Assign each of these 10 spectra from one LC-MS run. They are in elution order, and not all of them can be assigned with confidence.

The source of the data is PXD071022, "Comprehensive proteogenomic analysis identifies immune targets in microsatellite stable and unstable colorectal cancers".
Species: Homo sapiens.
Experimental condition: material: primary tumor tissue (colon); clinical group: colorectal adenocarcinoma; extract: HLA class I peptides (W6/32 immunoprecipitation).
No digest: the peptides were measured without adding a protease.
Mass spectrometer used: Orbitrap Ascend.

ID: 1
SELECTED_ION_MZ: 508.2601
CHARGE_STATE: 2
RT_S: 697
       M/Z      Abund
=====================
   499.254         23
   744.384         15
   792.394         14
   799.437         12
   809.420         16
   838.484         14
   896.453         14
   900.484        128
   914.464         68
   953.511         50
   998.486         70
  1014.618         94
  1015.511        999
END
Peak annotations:
744.384  y6
900.484  y7
809.420  b6
896.453  b7
792.394  b6-NH3
499.254  p-H2O^2+
1015.511  p
Peptide call: DRMIHRST (90%)
Chemical formula: C40H70N16O13S
Theoretical neutral mass: 1014.5029 Da
Intensity explained: 80%
Residues the ladder does not order: M3-R6

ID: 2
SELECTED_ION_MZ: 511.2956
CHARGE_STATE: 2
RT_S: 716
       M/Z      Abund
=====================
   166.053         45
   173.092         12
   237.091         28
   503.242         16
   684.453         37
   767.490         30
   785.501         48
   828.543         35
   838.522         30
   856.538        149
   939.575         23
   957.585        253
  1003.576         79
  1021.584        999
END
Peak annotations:
166.053  y1
237.091  y2
684.453  b6
785.501  b7
856.538  b8
173.092  y2-CH4SO
767.490  b7-H2O
838.522  b8-H2O
828.543  a8
1021.584  p
Peptide call: AKRKTVTAM(+15.99) (90%)
Chemical formula: C42H80N14O13S
Theoretical neutral mass: 1020.5750 Da
Intensity explained: 79%
Residues the ladder does not order: A1-V6

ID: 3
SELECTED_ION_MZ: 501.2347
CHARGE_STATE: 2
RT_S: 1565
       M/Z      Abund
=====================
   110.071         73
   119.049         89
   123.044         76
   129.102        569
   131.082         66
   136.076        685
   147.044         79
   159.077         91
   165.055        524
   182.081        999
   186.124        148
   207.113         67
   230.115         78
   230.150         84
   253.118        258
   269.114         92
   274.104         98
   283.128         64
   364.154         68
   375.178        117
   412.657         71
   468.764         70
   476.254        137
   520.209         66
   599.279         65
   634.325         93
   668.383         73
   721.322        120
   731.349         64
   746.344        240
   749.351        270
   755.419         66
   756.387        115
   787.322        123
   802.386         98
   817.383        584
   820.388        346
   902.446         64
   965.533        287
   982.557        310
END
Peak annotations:
182.081  y1
253.118  y2
230.150  b2
476.254  b4
634.325  b6
749.351  b7
375.178  b7^2+
820.388  b8
230.115  b4-NH3^2+
756.387  b8-CH4SO
131.082  internal-SA-CO
159.077  internal-SA
274.104  internal-SAD
136.076  imm. Y
Peptide call: TKM(+15.99)VSADAY (99%)
Chemical formula: C42H68N10O16S
Theoretical neutral mass: 1000.4535 Da
Intensity explained: 45%
Residues the ladder does not order: T1-K2, M3-V4, S5-A6

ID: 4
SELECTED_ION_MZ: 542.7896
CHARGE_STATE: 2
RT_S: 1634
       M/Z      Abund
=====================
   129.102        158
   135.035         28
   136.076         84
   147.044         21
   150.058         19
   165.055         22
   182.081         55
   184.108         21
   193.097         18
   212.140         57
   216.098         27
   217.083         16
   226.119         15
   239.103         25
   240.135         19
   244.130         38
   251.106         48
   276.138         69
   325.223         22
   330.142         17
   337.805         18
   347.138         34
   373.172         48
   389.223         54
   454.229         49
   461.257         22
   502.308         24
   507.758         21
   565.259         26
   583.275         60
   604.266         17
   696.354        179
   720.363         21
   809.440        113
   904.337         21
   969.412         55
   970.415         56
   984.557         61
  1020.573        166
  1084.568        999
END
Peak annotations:
182.081  y1
239.103  y2
454.229  y4
583.275  y5
696.354  y6
809.440  y7
276.138  b2
389.223  b3
502.308  b4
565.259  y5-H2O
212.140  b2-CH4SO
325.223  b3-CH4SO
1084.568  p
136.076  imm. Y
Peptide call: M(+15.99)KIIEKSGY (99%)
Chemical formula: C48H81N11O15S
Theoretical neutral mass: 1083.5634 Da
Intensity explained: 64%
Residues the ladder does not order: M1-K2, K6-S7

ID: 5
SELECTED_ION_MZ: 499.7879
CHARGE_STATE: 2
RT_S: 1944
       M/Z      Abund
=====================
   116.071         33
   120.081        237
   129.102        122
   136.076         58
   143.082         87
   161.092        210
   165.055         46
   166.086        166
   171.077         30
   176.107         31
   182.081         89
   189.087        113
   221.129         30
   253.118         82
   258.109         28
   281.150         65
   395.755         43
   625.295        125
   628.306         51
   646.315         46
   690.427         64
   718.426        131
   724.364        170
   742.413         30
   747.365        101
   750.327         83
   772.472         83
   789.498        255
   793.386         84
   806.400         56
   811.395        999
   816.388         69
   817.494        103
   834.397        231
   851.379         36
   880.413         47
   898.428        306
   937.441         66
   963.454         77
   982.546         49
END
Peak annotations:
182.081  y1
281.150  y2
742.413  y6
718.426  b6
817.494  b7
690.427  a6
789.498  a7
136.076  imm. Y
Peptide call: KQYKAVVY (90%)
Chemical formula: C48H75N11O12
Theoretical neutral mass: 997.5597 Da
Intensity explained: 17%
Residues the ladder does not order: K1-Q2, Y3-V6
Another precursor seems to contribute: TSSVRESSF (2+), giving y1 166.086, b2 189.087, y2 253.118, y5 625.295, y6 724.364, b7 747.365, y7 811.395, b8 834.397, y8 898.428

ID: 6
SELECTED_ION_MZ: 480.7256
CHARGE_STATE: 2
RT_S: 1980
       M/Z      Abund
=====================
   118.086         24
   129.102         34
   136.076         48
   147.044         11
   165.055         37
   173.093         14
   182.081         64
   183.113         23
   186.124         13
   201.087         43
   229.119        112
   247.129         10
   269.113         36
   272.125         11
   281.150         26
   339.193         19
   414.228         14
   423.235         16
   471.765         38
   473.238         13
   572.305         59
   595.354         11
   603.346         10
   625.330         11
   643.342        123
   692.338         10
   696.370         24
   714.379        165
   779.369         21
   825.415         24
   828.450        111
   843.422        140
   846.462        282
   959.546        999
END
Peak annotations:
182.081  y1
269.113  y2
186.124  b2
692.338  b7
779.369  b8
136.076  imm. Y
Peptide call: GKAFNSSSY (45%); GKGFSQSSY (35%)
The evidence is split between these peptides.
Another precursor seems to contribute: KQTDVAAEV (2+), giving y1 118.086, y2 247.129, b4 473.238, b5 572.305, b6 643.342, b7 714.379, b8 843.422

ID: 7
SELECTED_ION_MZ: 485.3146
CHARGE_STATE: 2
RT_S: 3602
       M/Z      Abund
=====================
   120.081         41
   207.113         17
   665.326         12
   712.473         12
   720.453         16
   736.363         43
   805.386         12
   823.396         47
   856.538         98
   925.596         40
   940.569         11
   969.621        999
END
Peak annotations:
712.473  y6
720.453  b6-NH3
969.621  p
Peptide call: TRLRPLTL (60%)

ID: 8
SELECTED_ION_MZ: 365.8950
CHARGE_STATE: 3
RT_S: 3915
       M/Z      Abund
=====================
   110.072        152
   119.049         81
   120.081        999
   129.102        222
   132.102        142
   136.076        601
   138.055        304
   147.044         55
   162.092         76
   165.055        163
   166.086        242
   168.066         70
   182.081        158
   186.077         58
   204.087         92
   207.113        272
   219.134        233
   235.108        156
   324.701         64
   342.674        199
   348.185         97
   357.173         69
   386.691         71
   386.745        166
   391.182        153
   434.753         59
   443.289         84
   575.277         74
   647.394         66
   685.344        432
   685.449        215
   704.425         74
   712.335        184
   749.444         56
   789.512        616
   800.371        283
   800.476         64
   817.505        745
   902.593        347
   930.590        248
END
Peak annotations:
166.086  y1
129.102  b2^2+
647.394  b5
704.425  b6
817.505  b7
930.590  b8
800.476  b7-NH3
789.512  a7
902.593  a8
120.081  imm. F
136.076  imm. Y
Peptide call: KKRYAGLLF (99%)
Chemical formula: C53H86N14O11
Theoretical neutral mass: 1094.6600 Da
Intensity explained: 50%
Residues the ladder does not order: R3-A5

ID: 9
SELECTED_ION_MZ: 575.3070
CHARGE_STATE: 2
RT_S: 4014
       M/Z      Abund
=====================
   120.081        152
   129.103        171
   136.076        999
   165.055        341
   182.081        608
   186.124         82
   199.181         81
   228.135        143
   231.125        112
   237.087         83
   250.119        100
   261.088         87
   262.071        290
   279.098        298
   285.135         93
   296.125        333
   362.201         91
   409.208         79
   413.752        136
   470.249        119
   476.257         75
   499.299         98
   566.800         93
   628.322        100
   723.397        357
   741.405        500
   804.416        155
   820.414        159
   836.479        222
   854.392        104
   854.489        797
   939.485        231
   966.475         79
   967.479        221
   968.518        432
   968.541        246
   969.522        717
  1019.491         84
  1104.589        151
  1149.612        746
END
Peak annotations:
182.081  y1
296.125  y2
409.208  y3
186.124  b2
470.249  b4
628.322  b6
741.405  b7
854.489  b8
968.541  b9
279.098  y2-NH3
723.397  b7-H2O
362.201  b7-H2O^2+
836.479  b8-H2O
476.257  b9-NH3^2+
1149.612  p
228.135  internal-LN
285.135  internal-HF
120.081  imm. F
136.076  imm. Y
Peptide call: GKHFGTILNY (99%)
Chemical formula: C54H80N14O14
Theoretical neutral mass: 1148.5978 Da
Intensity explained: 61%
Residues the ladder does not order: G1-K2, H3-F4, G5-T6

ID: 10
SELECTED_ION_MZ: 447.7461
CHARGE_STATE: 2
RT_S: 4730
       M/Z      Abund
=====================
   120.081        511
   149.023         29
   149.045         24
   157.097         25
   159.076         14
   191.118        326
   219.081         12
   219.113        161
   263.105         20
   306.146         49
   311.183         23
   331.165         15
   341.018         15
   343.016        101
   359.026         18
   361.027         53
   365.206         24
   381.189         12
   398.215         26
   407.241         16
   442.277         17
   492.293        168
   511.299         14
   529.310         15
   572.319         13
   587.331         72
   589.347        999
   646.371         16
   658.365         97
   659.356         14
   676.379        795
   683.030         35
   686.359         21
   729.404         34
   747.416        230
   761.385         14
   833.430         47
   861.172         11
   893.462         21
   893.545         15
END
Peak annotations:
492.293  y4
589.347  y5
676.379  y6
747.416  y7
219.113  b2
306.146  b3
729.404  b7
365.206  b7^2+
572.319  y5-NH3
658.365  y6-H2O
659.356  y6-NH3
191.118  a2
159.076  internal-AS
311.183  internal-PGR
398.215  internal-SPGR
120.081  imm. F
Peptide call: FASPGRLF (99%)
Chemical formula: C43H63N11O10
Theoretical neutral mass: 893.4759 Da
Intensity explained: 85%
Residues the ladder does not order: G5-L7